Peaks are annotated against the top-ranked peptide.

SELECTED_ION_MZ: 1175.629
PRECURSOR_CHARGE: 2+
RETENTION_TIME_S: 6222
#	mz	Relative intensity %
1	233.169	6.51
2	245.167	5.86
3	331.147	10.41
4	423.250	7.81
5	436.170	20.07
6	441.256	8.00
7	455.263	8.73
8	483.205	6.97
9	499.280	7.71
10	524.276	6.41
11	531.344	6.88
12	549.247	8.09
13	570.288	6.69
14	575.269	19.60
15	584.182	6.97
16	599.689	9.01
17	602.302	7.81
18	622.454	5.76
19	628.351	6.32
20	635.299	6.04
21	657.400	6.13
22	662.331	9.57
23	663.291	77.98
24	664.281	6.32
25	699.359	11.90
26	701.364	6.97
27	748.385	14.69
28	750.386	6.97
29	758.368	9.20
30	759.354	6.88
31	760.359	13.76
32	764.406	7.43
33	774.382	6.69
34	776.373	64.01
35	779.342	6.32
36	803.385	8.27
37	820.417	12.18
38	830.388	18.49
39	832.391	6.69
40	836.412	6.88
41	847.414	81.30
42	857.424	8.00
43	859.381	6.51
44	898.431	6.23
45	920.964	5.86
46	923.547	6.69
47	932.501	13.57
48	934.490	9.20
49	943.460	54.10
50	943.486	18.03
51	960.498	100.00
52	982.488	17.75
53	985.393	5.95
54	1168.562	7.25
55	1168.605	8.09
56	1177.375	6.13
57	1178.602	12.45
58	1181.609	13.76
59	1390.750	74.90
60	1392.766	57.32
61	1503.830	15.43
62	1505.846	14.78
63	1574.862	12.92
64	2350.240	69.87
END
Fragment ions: 960.498 = b8; 847.414 = b7; 663.291 = b5; 1390.750 = y12; 2350.240 = precursor; 776.373 = b6; 943.460 = b8-NH3; 436.170 = b3; 830.388 = b7-NH3; 982.488 = y8; 1503.830 = y13; 932.501 = a8; 1574.862 = y14; 758.368 = b6-H2O; 549.247 = b4; 759.354 = b6-NH3; 657.400 = internal PIVVFT; 635.299 = a5
Leading candidate: NC(+71.04)FLNLAIPIVVFTETTEVR - very likely, 90%
Calculated monoisotopic mass: 2349.2403 Da
Matched intensity: 59%
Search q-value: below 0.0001
Taxon: Homo sapiens
Observed mass: 2349.243 Da

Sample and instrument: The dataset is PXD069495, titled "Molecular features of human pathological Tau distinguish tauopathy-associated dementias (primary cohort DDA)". In terms of species, the sample is from Homo sapiens. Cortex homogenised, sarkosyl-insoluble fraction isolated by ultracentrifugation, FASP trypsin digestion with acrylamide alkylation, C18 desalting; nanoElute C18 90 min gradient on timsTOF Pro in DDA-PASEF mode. Sample details: material: cerebral cortex; clinical group: chronic traumatic encephalopathy; extract: sarkosyl-insoluble fraction. The peptides result from digestion with trypsin. Run on timsTOF Pro.